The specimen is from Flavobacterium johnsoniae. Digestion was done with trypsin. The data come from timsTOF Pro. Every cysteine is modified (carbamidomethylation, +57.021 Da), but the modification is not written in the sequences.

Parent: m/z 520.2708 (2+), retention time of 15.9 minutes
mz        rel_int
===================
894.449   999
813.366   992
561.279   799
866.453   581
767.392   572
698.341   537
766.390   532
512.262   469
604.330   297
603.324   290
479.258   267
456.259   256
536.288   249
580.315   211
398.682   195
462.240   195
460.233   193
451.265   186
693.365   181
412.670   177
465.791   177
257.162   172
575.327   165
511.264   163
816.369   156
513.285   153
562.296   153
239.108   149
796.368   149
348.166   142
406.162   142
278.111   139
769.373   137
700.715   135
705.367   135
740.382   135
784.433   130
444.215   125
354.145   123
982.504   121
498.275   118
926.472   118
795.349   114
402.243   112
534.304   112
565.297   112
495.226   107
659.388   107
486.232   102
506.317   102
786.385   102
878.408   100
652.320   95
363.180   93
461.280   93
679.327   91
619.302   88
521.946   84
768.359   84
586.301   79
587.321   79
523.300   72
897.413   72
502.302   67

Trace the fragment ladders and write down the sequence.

The neutral mass is 1038.527 Da for the 2+ precursor at m/z 520.2708.

y series, C-terminal end first, starting from the mass of water plus a proton (19.018):
y 363.180: +344.162 = an unresolved gap
y 460.233: +97.053 = P
y 561.279: +101.046 = T
y 698.341: +137.062 = H
y 813.366: +115.025 = D
Gap from the last y ion to MH+: 226.17 = tentatively L/I + L/I

Beginning at a proton (1.007), read the b ions from the N-terminus:
b 479.258: +478.251 = an unresolved gap
b 580.315: +101.057 = T

These steps get as far as (226.17 Da)DHTP(344.162 Da), leaving the gaps open.

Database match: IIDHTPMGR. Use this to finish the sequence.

II accounts for the 226.17 gap (calc. 226.168).
MGR accounts for the 344.162 gap (calc. 344.163).
The peptide's calculated mass is 1038.528 Da.

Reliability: 99%
Fragment ions: y3 363.180 | y4 460.233 | y5 561.279 | y6 698.341 | y7 813.366 | b4 479.258 | b5 580.315 | y7-H2O 795.349 | b5-H2O 562.296 | a4 451.265 | precursor-H2O 2+ 511.264